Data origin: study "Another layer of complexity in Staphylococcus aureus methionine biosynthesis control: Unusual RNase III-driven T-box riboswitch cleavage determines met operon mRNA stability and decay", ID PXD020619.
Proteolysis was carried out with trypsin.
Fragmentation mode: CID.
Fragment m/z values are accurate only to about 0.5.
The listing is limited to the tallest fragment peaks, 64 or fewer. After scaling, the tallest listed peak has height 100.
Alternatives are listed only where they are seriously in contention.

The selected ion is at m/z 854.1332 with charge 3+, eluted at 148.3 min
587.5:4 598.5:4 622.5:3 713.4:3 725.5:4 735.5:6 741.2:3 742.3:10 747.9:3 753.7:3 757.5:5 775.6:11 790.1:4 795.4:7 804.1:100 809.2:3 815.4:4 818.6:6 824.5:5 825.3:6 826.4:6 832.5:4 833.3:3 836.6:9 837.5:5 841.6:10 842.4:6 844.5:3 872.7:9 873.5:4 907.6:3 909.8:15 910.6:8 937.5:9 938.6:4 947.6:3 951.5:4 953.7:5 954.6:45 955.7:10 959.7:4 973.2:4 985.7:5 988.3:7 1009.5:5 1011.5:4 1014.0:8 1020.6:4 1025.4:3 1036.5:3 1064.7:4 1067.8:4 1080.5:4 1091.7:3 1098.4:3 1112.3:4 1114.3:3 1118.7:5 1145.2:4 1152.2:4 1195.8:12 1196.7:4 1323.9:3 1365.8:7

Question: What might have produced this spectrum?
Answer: {"QNVDWVVIGPEQPLIDGLADILR": "99%"}

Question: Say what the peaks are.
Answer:
587.5	y(5)
757.5	y(7)
872.7	y(8)
985.7	y(9)
1195.8	y(11)
598.5	y(11)²⁺
1323.9	y(12)
775.6	y(14)²⁺
804.1	y(15)²⁺
909.8	y(17)²⁺
959.7	y(18)²⁺
742.3	b(6)
841.6	b(7)
954.6	b(8)
1011.5	b(9)
1365.8	b(12)
937.5	b(8)-NH3
1014.0	b(19)-H2O²⁺
842.4	b(7) isotope
873.5	y(8) isotope
938.6	b(8)-NH3 isotope
955.7	b(8) isotope
1196.7	y(11) isotope

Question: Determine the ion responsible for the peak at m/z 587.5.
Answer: Ion: y(5). m/z: 587.5. Corresponds to the last 5 residues (ADILR), charge 1+.